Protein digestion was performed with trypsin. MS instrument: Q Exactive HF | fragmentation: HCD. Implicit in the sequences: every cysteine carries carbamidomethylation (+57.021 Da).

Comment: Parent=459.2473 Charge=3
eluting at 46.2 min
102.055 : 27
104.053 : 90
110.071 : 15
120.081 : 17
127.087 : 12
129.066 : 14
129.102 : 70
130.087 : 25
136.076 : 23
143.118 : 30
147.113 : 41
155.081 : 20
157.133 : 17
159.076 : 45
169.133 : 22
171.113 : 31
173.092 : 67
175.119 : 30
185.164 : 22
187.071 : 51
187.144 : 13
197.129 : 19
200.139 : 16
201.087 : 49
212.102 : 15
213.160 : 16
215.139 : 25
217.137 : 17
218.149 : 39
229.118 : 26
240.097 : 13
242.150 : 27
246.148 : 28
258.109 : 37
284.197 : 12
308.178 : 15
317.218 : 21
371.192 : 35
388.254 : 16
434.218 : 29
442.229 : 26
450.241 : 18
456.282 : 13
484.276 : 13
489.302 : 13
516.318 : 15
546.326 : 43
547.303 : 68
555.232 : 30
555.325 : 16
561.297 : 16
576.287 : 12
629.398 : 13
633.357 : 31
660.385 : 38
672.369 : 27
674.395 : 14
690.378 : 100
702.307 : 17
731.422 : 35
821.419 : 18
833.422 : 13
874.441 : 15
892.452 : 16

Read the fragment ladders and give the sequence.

Precursor: m/z 459.2473; charge: 3+; neutral mass: 1374.720 Da.

y ladder, starting at 19.018 for water plus a proton, read from the C-terminus:
y1 147.113: +128.095 = K
y2 218.149: +71.036 = A
y3 317.218: +99.069 = V
y4 388.254: +71.036 = A
y5 489.302: +101.048 = T
y6 546.326: +57.024 = G
y7 633.357: +87.031 = S
y8 690.378: +57.021 = G
y9 821.419: +131.041 = M
y10 892.452: +71.033 = A
MH+ - last y ion: 483.28 = residues left unassigned

b ions read from the N-terminal end; the starting point is a proton (1.007):
b2 201.087: +200.080 = a gap that fits A + E (order open)
b4 371.192: +170.105 = a gap that fits A + V, or G + L/I (order open)
b5 484.276: +113.084 = L/I

Together the steps give {200.080}{170.105}LAMGSGTAVAK, with each open stretch written as its mass. Mass does not tell L from I, so L stands for either.

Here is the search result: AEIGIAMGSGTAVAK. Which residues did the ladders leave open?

AE accounts for the 200.080 gap (calc. 200.080).
IG accounts for the 170.105 gap (calc. 170.106).
Whole peptide: calculated 1374.718 Da, measured 1374.720.

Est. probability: 0.98
Peak annotations: immonium E at 102.06, immonium M at 104.05, y1-H2O at 129.10, y1-NH3 at 130.09, y1 at 147.11, a2 at 173.09, y2-H2O at 200.14, b2 at 201.09, y2 at 218.15, int. GIA at 242.15, int. IGI at 284.20, y7-H2O++ at 308.18, y3 at 317.22, b4 at 371.19, y4 at 388.25, a5 at 456.28, b5 at 484.28, y5 at 489.30, y6 at 546.33, y7 at 633.36, y8-H2O at 672.37, y8 at 690.38, y9 at 821.42, y10-H2O at 874.44, y10 at 892.45